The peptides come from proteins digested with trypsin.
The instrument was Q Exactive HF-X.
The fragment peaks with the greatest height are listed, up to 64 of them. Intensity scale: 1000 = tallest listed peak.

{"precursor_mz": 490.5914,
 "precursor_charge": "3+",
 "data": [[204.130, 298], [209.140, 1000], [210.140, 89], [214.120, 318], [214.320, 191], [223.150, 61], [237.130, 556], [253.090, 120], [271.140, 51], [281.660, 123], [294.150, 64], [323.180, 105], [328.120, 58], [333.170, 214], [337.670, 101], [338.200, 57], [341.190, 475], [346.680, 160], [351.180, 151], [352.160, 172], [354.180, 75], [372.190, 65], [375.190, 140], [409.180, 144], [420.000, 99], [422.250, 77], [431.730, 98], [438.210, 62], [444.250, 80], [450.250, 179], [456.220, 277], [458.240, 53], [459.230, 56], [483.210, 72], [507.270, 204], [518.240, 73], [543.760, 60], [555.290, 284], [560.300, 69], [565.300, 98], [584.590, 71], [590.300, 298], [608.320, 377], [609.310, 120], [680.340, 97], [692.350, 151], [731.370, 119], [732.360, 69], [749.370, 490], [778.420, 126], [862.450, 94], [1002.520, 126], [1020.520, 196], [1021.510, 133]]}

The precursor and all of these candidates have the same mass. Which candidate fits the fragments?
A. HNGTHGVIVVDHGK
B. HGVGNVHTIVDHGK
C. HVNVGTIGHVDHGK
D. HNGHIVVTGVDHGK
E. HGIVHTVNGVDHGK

Answer: C, HVNVGTIGHVDHGK. The b and y ions that match come to 5 for A, 7 for B, 19 for C, 5 for D and 6 for E.

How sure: 0.99
Ion assignments:
| m/z | ion |
|---|---|
| 341.190 | y3 |
| 456.220 | y4 |
| 555.290 | y5 |
| 692.350 | y6 |
| 346.680 | y6^2 |
| 749.370 | y7 |
| 375.190 | y7^2 |
| 862.450 | y8 |
| 431.730 | y8^2 |
| 1020.520 | y10 |
| 560.300 | y11^2 |
| 237.130 | b2 |
| 351.180 | b3 |
| 450.250 | b4 |
| 507.270 | b5 |
| 608.320 | b6 |
| 778.420 | b8 |
| 458.240 | b9^2 |
| 565.300 | b11^2 |
| 438.210 | y4-H2O |
| 337.670 | y6-H2O^2 |
| 731.370 | y7-H2O |
| 1002.520 | y10-H2O |
| 333.170 | b3-H2O |
| 590.300 | b6-H2O |
| 209.140 | a2 |
| 323.180 | a3 |
| 422.250 | a4 |
| 214.120 | int. VN |
| 271.140 | int. NVG |
| 352.160 | int. HVD |
| 372.190 | int. NVGT |